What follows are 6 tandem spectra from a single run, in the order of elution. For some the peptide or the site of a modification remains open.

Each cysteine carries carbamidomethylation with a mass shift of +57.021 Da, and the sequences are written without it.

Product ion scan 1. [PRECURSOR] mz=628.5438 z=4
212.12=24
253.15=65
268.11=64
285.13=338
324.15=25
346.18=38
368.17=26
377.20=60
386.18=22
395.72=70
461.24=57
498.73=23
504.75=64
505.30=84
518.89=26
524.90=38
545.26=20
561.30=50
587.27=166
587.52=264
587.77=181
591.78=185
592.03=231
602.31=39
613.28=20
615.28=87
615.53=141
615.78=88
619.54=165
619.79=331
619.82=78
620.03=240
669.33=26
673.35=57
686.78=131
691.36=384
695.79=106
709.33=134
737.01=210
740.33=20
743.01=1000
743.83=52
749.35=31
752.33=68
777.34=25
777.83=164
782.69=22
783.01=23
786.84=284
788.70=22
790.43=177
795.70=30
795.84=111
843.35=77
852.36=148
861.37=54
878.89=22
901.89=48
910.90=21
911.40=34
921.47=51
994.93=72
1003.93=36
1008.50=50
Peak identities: 743.01 = y(19)(3+), 691.36 = y(6), 285.13 = b(2), 786.84 = b(13)-H2O(2+), 592.03 = y(20)(4+)+i, 591.78 = y(20)(4+), 790.43 = y(7), 852.36 = b(14)-H2O(2+), 709.33 = y(18)(3+), 686.78 = b(11)-H2O(2+), 795.84 = b(13)(2+), 695.79 = b(11)(2+), 505.30 = y(4), 994.93 = b(17)-H2O(2+), 395.72 = y(7)(2+), 752.33 = b(12)(2+), 253.15 = y(4)(2+), 504.75 = y(9)(2+), 377.20 = y(3), 461.24 = y(8)(2+), 673.35 = y(6)-H2O, 861.37 = b(14)(2+), 921.47 = y(8), 1008.50 = y(9), 561.30 = y(10)(2+), 901.89 = b(15)-H2O(2+), 602.31 = y(5)-H2O, 346.18 = y(6)(2+), 1003.93 = b(17)(2+), 911.40 = b(15)(2+)+i, 749.35 = y(13)(2+), 669.33 = y(12)(2+), 368.17 = b(3)-H2O, 498.73 = b(8)-H2O(2+), 788.70 = y(20)(3+), 386.18 = b(3), 910.90 = b(15)(2+)
Proposed peptides:
* FHTVRDEECSELSMVADKTEK (almost certain, 99%)
Precursor error: +1.7 ppm | Measured neutral mass: 2510.146 Da

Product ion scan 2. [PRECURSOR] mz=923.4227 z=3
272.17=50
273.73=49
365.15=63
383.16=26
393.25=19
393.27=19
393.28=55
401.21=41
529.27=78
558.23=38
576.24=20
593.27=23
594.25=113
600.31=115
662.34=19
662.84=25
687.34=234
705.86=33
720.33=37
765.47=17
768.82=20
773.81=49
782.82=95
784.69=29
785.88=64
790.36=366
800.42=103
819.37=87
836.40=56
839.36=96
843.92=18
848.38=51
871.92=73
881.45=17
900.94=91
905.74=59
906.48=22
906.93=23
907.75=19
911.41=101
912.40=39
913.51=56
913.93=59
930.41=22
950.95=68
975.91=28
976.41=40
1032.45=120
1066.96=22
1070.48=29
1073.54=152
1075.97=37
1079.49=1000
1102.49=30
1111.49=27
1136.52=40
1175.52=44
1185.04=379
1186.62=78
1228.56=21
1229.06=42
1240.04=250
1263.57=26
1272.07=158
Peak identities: 1079.49 = y(19)(2+), 1185.04 = y(21)(2+), 1240.04 = b(23)-H2O(2+), 687.34 = y(6), 1272.07 = y(23)(2+), 1073.54 = y(9), 1032.45 = b(19)-H2O(2+), 600.31 = y(5), 594.25 = b(6)-NH3, 800.42 = y(7), 839.36 = b(16)-H2O(2+), 782.82 = b(15)-H2O(2+), 819.37 = y(22)(3+), 1186.62 = y(10), 529.27 = y(4), 871.92 = y(15)(2+), 950.95 = y(17)(2+), 785.88 = y(13)(2+), 836.40 = y(14)(2+), 913.51 = y(8), 848.38 = y(23)(3+), 272.17 = y(2), 1175.52 = b(22)-H2O(2+), 1229.06 = y(22)(2+)+i, 401.21 = y(3), 976.41 = b(18)-NH3(2+), 1136.52 = y(20)(2+), 1075.97 = b(20)-H2O(2+), 705.86 = y(12)(2+), 1070.48 = y(19)-H2O(2+), 975.91 = b(18)-H2O(2+), 1111.49 = b(21)-H2O(2+), 1263.57 = y(23)-NH3(2+), 383.16 = b(4)-NH3, 662.84 = y(11)(2+)+i, 593.27 = b(6)-H2O, 906.93 = y(16)-NH3(2+), 1228.56 = y(22)(2+), 662.34 = y(11)(2+)
Proposed peptides:
* QPSSPNPCASATCSHLCLLSAQEPR (almost certain, 99%)
Precursor error: -0.5 ppm | Measured neutral mass: 2767.246 Da

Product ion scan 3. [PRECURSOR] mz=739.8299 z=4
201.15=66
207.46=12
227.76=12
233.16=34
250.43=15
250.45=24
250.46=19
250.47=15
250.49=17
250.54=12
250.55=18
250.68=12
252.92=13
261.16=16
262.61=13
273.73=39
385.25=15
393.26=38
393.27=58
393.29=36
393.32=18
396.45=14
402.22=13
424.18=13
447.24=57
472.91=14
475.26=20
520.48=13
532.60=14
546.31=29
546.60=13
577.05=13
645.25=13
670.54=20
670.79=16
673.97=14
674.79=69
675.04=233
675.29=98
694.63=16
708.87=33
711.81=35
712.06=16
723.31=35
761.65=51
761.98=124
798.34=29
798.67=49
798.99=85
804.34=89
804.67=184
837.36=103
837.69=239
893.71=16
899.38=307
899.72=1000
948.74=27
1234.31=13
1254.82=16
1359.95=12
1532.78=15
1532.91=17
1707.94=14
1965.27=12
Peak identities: none
Proposed peptides: none found
Measured neutral mass: 2955.290 Da

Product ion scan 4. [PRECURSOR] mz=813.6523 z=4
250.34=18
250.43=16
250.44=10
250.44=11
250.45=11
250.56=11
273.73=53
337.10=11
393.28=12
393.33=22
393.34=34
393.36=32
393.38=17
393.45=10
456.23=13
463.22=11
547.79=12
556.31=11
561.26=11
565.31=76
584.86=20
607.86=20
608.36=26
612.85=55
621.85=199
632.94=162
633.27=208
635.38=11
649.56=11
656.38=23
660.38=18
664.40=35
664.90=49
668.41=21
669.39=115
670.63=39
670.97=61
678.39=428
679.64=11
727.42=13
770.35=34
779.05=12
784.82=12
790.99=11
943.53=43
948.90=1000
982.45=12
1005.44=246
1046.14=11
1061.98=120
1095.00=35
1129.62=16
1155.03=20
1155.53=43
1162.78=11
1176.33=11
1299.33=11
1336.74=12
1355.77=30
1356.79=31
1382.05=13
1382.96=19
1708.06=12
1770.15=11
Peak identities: 948.90 = y(17)(2+), 678.39 = b(11)(2+), 1005.44 = y(18)(2+), 633.27 = y(17)(3+)+i, 621.85 = b(10)(2+), 632.94 = y(17)(3+), 1061.98 = y(19)(2+), 669.39 = b(11)-H2O(2+), 565.31 = b(9)(2+), 670.97 = y(18)(3+)+i, 612.85 = b(10)-H2O(2+), 1155.53 = y(20)(2+)+i, 943.53 = b(8), 670.63 = y(18)(3+), 770.35 = y(20)(3+), 1356.79 = b(11)+i, 1355.77 = b(11), 668.41 = b(6), 1155.03 = y(20)(2+), 1129.62 = b(9), 556.31 = b(9)-H2O(2+)
Proposed peptides:
* LRTSPIFQWLIPDSADTTVTSTHCAYDR (about even, 60%)
* anything else (about even, 40%)
Measured neutral mass: 3250.580 Da

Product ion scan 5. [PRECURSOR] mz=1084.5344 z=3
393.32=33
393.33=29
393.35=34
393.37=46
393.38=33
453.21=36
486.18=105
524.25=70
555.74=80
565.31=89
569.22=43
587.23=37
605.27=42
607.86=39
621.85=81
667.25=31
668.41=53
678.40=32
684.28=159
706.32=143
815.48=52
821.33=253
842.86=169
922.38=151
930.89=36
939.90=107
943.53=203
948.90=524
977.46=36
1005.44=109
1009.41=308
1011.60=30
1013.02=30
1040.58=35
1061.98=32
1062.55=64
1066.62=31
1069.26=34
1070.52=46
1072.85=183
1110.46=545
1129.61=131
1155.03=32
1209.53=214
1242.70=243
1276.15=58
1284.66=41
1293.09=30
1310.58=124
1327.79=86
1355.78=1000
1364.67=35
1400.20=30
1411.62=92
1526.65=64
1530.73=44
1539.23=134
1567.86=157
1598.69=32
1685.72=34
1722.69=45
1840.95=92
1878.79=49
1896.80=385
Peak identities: 1355.78 = b(11), 1110.46 = y(9), 948.90 = y(17)(2+), 1896.80 = y(17), 1009.41 = y(8), 821.33 = y(6), 1242.70 = b(10), 1209.53 = y(10), 943.53 = b(8), 842.86 = y(15)(2+), 684.28 = y(5), 1567.86 = b(13), 922.38 = y(7), 706.32 = y(12)(2+), 1539.23 = b(27)(2+), 1129.61 = b(9), 1310.58 = y(11), 1005.44 = y(18)(2+), 939.90 = y(17)-H2O(2+), 486.18 = int PDSAD, 1840.95 = b(16), 1411.62 = y(12), 565.31 = b(9)(2+), 1327.79 = a(11), 621.85 = b(10)(2+), 555.74 = y(9)(2+), 524.25 = y(4), 1526.65 = y(13), 1062.55 = b(19)-H2O(2+), 1276.15 = b(23)-NH3(2+), 668.41 = b(6), 815.48 = b(7), 1878.79 = y(17)-H2O, 1530.73 = b(27)-NH3(2+), 605.27 = y(10)(2+), 1284.66 = b(23)(2+), 587.23 = int PDSADT, 453.21 = y(3), 1364.67 = b(24)(2+), 678.40 = b(11)(2+), 1061.98 = y(19)(2+), 1155.03 = y(20)(2+), 667.25 = y(5)-NH3, 1013.02 = b(18)-H2O(2+), 1400.20 = b(25)(2+)
Proposed peptides:
* LRTSPIFQWLIPDSADTTVTSTHCAYDR (almost certain, 99%)
Precursor error: +3.0 ppm | Measured neutral mass: 3250.581 Da

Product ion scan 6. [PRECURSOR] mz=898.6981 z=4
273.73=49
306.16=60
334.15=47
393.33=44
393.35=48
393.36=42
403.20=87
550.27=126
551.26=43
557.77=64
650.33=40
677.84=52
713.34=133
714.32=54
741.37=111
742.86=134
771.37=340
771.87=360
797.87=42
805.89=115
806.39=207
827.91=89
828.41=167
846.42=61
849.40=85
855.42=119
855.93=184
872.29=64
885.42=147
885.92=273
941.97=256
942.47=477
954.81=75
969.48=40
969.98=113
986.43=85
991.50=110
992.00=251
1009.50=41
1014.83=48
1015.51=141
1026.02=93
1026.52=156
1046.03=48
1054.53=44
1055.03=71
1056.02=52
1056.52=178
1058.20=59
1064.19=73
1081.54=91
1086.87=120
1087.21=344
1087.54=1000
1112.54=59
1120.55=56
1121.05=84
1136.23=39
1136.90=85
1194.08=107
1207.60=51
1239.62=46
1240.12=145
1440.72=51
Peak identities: 1087.54 = y(30)(3+)+2i, 942.47 = y(18)(2+)+i, 771.87 = y(15)(2+)+i, 1087.21 = y(30)(3+)+i, 771.37 = y(15)(2+), 885.92 = y(17)(2+)+i, 941.97 = y(18)(2+), 992.00 = y(19)(2+)+i, 806.39 = b(13)(2+)+i, 855.93 = b(14)(2+)+i, 828.41 = y(16)(2+)+i, 1026.52 = b(17)(2+)+i, 885.42 = y(17)(2+), 742.86 = y(14)(2+), 713.34 = y(6), 550.27 = y(5), 1086.87 = y(30)(3+), 855.42 = b(14)(2+), 805.89 = b(13)(2+), 741.37 = b(12)(2+), 991.50 = y(19)(2+), 1026.02 = b(17)(2+), 827.91 = y(16)(2+), 403.20 = y(4), 849.40 = b(7), 986.43 = y(9), 1055.03 = b(18)(2+)+i, 557.77 = y(10)(2+), 846.42 = b(14)-H2O(2+), 306.16 = a(2), 1056.02 = y(20)(2+), 1014.83 = b(27)(3+), 334.15 = b(2), 1239.62 = b(22)(2+), 1054.53 = b(18)(2+), 969.48 = b(16)(2+)
Proposed peptides:
* WFSQGSRPFIFQEVIDLGGEAIKGSEYFGNGR (highly likely, 90%)
Precursor error: +1.4 ppm | Measured neutral mass: 3590.763 Da

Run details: Source species: Mus musculus. Sample details: genotype: humanized sickle cell disease (Townes); material: urinary exosomes. Protein cleavage by trypsin. Mass spectrometer: LTQ Orbitrap. Fragmentation method: CID.